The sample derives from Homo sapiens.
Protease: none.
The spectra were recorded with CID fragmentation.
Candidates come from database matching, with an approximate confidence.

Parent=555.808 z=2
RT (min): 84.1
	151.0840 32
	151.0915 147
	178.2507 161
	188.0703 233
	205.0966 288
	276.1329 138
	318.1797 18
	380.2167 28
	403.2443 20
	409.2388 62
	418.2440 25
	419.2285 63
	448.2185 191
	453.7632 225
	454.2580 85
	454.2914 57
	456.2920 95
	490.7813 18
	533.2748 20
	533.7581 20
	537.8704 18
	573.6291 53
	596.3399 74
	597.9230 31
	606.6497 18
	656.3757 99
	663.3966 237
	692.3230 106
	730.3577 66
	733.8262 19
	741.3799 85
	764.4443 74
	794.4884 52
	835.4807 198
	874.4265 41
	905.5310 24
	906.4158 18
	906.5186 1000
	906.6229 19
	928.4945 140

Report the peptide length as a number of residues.
9 residues.

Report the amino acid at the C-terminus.
W (tryptophan).

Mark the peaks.
m/z 205.0966: y1 +W
m/z 276.1329: y2 +A
m/z 448.2185: y4 +TA
m/z 403.2443: b3 +RVF
m/z 663.3966: b5 +FI
m/z 764.4443: b6 +T
m/z 835.4807: b7 +A
m/z 418.2440: b7^2
m/z 906.5186: b8 +A
m/z 453.7632: b8^2
m/z 409.2388: b7-H2O^2

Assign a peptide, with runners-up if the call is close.
* RVFFITAAW (0.99)

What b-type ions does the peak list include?
b3, b5, b6, b7 and b8.